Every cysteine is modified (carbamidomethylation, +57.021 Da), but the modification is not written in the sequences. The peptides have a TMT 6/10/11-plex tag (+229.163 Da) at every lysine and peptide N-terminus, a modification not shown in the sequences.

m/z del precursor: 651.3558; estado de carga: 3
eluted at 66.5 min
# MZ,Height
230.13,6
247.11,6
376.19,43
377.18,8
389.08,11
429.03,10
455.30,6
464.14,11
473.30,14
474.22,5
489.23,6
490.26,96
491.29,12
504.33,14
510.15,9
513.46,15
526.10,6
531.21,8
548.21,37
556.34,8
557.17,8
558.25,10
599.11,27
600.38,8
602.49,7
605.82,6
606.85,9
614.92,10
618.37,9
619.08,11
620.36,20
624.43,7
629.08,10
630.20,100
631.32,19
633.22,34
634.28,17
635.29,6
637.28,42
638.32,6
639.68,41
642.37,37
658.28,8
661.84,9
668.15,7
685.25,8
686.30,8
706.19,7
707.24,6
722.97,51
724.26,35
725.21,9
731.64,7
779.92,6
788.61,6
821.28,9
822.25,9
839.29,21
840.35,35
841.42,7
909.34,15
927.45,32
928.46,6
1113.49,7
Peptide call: ATEVPLSWDSFNK
Conf.: confident, 99%
Modifications: only the fixed ones
Chemical formula: C84[13C]8H140N18[15N]2O26
Monoisotopic mass: 1951.0457 Da
Share of listed intensity explained: 59%
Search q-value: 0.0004
Source protein: Scinderin (SCIN, Q9Y6U3)
Protein positions: 150-162
Organism: Homo sapiens
Order not shown by the fragments: A1-E3, P5-L6
Interpreted peaks: 376.19 [y1], 490.26 [y2], 637.28 [y3], 724.26 [y4], 839.29 [y5], 513.46 [y6++], 661.84 [y9++], 531.21 [b3], 630.20 [b4], 840.35 [b6], 927.45 [b7], 464.14 [b7++], 1113.49 [b8], 614.92 [b9++], 658.28 [b10++], 821.28 [y5-H2O], 504.33 [y6-H2O++], 455.30 [b7-H2O++], 605.82 [b9-H2O++], 722.97 [b11-H2O++], 779.92 [b12-H2O++], 557.17 [b8++ or y7++], 377.18 [y1 M+1], 491.29 [y2 M+1], 631.32 [b4 M+1], 638.32 [y3 M+1], 725.21 [y4 M+1], 841.42 [b6 M+1], 928.46 [b7 M+1]

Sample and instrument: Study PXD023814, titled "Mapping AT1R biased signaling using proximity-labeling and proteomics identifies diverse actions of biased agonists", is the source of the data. The sample was taken from Homo sapiens. Sample details: material: cells (streptavidin-enriched proximity-labeled proteins); genotype: doxycycline-inducible AT1R-APEX overexpression; extract: biotin-streptavidin enrichment; method: TMT multiplexed labeling, Orbitrap. Proteins were proteolysed with trypsin. MS2 fragmentation method: CID. Fragment m/z values are accurate only to about 0.5.